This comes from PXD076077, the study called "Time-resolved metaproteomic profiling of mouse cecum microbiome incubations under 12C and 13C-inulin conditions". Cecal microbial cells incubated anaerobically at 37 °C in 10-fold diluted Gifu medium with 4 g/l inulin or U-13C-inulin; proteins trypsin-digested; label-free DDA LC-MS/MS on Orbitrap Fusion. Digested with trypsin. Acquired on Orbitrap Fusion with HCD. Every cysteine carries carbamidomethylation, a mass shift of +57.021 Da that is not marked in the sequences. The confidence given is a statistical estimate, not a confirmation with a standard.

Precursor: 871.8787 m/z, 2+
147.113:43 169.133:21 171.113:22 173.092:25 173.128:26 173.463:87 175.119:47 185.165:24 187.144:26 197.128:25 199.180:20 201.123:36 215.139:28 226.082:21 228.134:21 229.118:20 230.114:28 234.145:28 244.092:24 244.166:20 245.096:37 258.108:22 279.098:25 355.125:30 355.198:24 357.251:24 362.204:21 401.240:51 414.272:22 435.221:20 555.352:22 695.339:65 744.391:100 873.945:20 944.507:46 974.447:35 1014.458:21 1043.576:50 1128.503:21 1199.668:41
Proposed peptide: ENEELNGFDPYSNSK
Reliability: almost certain
PTMs: none
Molecular formula: C74H107N19O30
Calculated mass: 1741.7431 Da
Backbone bonds with an ion: 7 of 14
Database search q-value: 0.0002
Residues the ladder does not order: E1-N2, E3-L5, G7-D9, P10-Y11, S12-N13
Explained peaks: 695.34: y6; 147.11: y1; 355.13: b3-H2O; 234.15: y2; 244.09: b2; 226.08: b2-H2O; 1014.46: y9; 1128.50: y10; 435.22: y4